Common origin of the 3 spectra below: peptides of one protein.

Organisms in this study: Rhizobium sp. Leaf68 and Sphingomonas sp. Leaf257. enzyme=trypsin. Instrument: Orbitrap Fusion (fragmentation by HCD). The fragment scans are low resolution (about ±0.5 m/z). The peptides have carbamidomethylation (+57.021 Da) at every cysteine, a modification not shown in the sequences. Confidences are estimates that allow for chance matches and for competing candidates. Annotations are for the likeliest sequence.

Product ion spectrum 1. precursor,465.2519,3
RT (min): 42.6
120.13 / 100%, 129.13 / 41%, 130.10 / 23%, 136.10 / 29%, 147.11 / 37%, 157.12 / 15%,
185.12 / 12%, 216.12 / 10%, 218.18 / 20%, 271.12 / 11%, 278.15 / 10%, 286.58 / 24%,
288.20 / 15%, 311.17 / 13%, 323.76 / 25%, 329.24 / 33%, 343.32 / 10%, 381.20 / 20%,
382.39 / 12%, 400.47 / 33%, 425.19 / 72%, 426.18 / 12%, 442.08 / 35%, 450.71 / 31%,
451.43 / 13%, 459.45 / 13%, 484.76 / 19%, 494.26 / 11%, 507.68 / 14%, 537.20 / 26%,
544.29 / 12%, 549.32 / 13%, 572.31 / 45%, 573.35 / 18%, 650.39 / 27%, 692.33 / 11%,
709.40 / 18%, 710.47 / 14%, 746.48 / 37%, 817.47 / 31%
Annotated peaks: y1 +K = 147.11; y2 +A = 218.18; y3 +Y = 381.20; y4 +L = 494.26; y6 +NT = 709.40; b2 +MR = 288.20; b3 +H = 425.19; b4 +F = 572.31; b4++ = 286.58; b5++ +L = 343.32; b6++ +N = 400.47; b7++ +T = 450.71; b8++ +L = 507.68; y1-H2O = 129.13; y6-NH3 = 692.33; b2-NH3 = 271.12; a4 = 544.29; precursor-H2O+++ = 459.45; imm. F = 120.13; imm. Y = 136.10; b3 isotope = 426.18; b4 isotope = 573.35
Best match: MRHFLNTLYAK (near certain, 99%)

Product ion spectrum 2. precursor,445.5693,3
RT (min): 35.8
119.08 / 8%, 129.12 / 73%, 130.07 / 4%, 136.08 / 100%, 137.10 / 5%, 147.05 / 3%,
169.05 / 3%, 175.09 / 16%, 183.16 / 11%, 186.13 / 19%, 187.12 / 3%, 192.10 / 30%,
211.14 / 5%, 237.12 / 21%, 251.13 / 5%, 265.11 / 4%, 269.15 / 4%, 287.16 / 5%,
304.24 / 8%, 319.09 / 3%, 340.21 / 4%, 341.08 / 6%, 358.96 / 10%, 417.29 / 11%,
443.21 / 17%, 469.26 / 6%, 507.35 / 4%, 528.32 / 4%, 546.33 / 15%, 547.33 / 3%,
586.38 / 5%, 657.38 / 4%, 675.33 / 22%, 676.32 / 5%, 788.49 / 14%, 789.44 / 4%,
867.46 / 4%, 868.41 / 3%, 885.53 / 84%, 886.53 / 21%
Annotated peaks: y1 +R = 175.09; y2 +E = 304.24; y3 +I = 417.29; y4 +E = 546.33; y5 +E = 675.33; y6 +L = 788.49; y7 +P = 885.53; y7++ = 443.21; y10++ +TGK = 586.38; b5 = 547.33; y2-NH3 = 287.16; y4-H2O = 528.32; y5-H2O = 657.38; y7-H2O = 867.46; a2 = 237.12; imm. Y = 136.08; y5 isotope = 676.32; y7 isotope = 886.53
Best match: YTGKPLEEIER (near certain, 99%)

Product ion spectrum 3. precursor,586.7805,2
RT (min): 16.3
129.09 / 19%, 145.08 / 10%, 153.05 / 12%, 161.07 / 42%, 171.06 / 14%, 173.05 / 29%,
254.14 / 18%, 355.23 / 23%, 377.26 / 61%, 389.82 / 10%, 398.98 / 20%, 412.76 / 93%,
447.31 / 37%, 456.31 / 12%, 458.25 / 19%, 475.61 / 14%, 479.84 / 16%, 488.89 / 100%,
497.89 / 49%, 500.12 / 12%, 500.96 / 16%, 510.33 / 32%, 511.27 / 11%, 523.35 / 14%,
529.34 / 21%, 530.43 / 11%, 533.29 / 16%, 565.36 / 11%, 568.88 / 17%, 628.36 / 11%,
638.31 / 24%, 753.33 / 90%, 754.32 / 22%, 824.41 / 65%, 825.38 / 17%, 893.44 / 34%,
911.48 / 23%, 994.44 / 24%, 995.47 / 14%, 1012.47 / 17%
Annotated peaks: y2 +AA = 161.07; b2 +RP = 254.14; b3 +T = 355.23; b5 +PA = 523.35; b6 +D = 638.31; b7 +D = 753.33; b7++ = 377.26; b8 +A = 824.41; b8++ = 412.76; b9 +S = 911.48; b9++ = 456.31; b10 +T = 1012.47; b9-H2O = 893.44; b10-H2O = 994.44; a1 = 129.09; b7 isotope = 754.32; b8 isotope = 825.38
Best match: RPTPADDASTAA (near certain, 99%)

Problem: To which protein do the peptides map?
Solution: ATP-dependent Clp protease proteolytic subunit (clpP, A0A147JBZ9, Sphingomonas sanguinis).

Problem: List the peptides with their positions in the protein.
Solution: MRHFLNTLYAK (171-181), YTGKPLEEIER (182-192), RPTPADDASTAA (218-229).

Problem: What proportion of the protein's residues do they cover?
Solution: 34 of 229 residues covered (15%).